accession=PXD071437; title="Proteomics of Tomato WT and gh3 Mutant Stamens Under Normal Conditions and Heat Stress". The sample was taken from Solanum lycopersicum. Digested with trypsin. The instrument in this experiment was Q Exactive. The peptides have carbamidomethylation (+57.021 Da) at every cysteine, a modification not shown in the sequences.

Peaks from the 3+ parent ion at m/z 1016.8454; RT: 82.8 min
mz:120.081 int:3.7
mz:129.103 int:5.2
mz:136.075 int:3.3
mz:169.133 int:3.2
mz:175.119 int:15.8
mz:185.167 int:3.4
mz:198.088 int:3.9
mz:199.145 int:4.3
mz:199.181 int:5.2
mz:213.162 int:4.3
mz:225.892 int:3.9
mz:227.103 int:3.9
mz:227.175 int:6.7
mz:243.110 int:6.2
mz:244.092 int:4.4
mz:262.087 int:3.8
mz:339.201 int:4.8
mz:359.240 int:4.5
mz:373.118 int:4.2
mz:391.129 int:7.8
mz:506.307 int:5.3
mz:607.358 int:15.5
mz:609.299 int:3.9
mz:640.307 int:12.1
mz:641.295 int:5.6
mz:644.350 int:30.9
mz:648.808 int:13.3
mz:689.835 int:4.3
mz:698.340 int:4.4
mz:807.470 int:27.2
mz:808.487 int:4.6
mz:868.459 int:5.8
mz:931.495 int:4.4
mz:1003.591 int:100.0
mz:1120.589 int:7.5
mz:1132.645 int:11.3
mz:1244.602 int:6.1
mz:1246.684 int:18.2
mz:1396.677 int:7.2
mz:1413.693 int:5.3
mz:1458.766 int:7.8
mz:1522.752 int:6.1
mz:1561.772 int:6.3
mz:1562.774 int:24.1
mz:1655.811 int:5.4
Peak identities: {"175.119": "y1 +R", "359.240": "y3 +AL", "506.307": "y4 +F", "607.358": "y5 +T", "807.470": "y7 +SL", "1003.591": "y9 +PV", "1132.645": "y10 +E", "1246.684": "y11 +N", "1522.752": "y13 +EM(ox)", "243.110": "b2 +QN", "1413.693": "b13", "1655.811": "b15 +IE", "1458.766": "y13-64", "1244.602": "y22-17^2", "641.295": "b6-18", "648.808": "b12-18^2", "1396.677": "b13-17", "698.340": "b13-18^2", "185.167": "internal VI-28", "213.162": "internal VI", "227.103": "internal PE", "244.092": "internal NE", "262.087": "internal M(ox)N", "373.118": "internal EM(ox)N-18", "391.129": "internal EM(ox)N", "120.081": "immonium F"}
Rank 1: QNTTVDKPEEATVIEM(ox)NEPVSLTFALR
Certainty: probable, 90%
Modifications: oxidation on M16
Elemental formula: C131H214N34O47S
Calculated monoisotopic mass: 3047.5121 Da
Explained intensity: 68%
Cleavages seen: 12 of 26
Protein match: DNA sliding clamp PCNA (pcna, Q8H0Q1)
Position in protein: 184-210
Precursor neutral mass: 3047.514 Da
Order not shown by the fragments: Q1-N2, T3-V13, P19-V20, S21-L22, A25-L26